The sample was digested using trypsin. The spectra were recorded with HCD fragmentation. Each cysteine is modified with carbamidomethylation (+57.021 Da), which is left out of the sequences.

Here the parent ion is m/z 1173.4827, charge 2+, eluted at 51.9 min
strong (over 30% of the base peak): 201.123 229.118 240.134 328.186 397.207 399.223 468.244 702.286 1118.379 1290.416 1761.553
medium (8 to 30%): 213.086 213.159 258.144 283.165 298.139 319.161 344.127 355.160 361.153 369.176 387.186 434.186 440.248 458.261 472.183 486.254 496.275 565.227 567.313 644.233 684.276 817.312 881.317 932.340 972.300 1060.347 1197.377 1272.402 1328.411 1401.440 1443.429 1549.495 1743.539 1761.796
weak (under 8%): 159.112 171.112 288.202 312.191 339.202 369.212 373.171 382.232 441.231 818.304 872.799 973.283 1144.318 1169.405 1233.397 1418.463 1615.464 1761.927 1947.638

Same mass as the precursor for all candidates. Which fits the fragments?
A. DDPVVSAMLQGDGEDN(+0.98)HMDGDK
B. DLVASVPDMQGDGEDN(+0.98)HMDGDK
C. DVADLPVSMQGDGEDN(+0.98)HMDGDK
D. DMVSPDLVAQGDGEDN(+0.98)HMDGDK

(B)

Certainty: 99%
Marked peaks: 171.112 [internal VA], 201.123 [a(2)], 213.086 [internal PD], 213.159 [internal LV], 229.118 [b(2)], 240.134 [internal VAS-H2O], 258.144 [internal VAS], 319.161 [y(3)], 328.186 [b(3)], 344.127 [internal PDM], 399.223 [b(4)], 434.186 [y(4)], 458.261 [a(5)], 468.244 [b(5)-H2O], 472.183 [internal PDMQ], 486.254 [b(5)], 565.227 [y(5)], 567.313 [b(6)-H2O], 644.233 [internal PDMQGD], 684.276 [y(6)-H2O], 702.286 [y(6)], 817.312 [y(7)], 872.799 [y(16)-NH3(2+)], 881.317 [y(16)(2+)], 932.340 [y(8)]